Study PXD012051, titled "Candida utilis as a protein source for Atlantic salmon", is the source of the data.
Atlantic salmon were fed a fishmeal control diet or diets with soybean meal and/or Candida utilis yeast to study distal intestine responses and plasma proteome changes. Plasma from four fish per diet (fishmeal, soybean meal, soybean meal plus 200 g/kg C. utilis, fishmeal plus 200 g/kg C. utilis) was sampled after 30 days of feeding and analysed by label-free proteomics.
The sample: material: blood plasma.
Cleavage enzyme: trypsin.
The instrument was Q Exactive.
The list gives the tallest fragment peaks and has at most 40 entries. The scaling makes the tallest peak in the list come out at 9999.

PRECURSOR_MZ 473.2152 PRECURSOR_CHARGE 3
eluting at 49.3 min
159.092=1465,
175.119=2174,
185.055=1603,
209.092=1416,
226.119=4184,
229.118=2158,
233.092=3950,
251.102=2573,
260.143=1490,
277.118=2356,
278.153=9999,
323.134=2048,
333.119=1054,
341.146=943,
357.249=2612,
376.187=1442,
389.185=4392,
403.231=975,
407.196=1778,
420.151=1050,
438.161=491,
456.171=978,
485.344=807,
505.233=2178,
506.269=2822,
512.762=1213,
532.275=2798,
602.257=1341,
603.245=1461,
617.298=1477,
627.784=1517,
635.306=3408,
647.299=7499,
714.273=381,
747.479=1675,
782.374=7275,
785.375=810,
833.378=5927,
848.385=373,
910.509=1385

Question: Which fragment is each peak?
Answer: 278.153 = y2 +MK, 407.196 = y3 +E, 506.269 = y4 +V, 635.306 = y5 +E, 782.374 = y6 +F, 512.762 = y8++ +NK, 627.784 = y10++ +DD, 260.143 = y2-H2O, 389.185 = y3-H2O, 617.298 = y5-H2O, 251.102 = a2, 376.187 = internal FEV, 505.233 = internal FEVE

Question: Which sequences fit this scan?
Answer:
1) YDDNKFEVEMK (prob. 0.99)

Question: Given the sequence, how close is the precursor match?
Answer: Theoretical m/z = 473.2150, thus error = +0.5 ppm.

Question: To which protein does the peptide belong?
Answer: Apolipoprotein B-100 (apoba, A0A1S3SQ44), residues 1150 to 1160.

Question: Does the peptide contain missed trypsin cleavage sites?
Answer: 1: after K5.

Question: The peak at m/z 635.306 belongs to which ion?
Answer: m/z 635.306: y5, the last 5 residues (EVEMK), charge 1+.